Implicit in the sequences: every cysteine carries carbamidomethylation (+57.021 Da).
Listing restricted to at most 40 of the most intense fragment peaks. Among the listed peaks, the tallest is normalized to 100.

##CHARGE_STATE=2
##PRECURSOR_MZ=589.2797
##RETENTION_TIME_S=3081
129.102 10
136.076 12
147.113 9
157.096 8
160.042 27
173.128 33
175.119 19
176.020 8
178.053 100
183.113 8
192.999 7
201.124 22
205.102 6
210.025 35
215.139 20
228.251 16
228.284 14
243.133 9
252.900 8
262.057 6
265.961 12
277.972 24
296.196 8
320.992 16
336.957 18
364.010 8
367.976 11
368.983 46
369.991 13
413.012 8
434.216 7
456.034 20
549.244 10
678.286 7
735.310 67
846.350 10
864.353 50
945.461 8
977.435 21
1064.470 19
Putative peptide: LSLEGEDCVR (very high)
Modifications: only the fixed ones
Precursor error: +0.3 ppm
Explained intensity: 37%
Ion assignments: 173.13 (a2), 175.12 (y1), 183.11 (b2-H2O), 201.12 (b2), 296.20 (b3-H2O), 434.22 (y3), 549.24 (y4), 678.29 (y5), 735.31 (y6), 846.35 (y7-H2O), 864.35 (y7), 977.44 (y8), 1064.47 (y9)

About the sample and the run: Origin (species): Temnothorax nylanderi. The study asks how the cestode Anomotaenia brevis changes its ant intermediate host Temnothorax nylanderi, which lives longer and changes behaviour and colour when infected. Haemolymph proteomes of infected ants and uninfected ants were compared to find parasite-secreted proteins and shifts in host proteins. The enzyme used for digestion was trypsin. The instrument was Q Exactive HF, and the fragmentation method was HCD.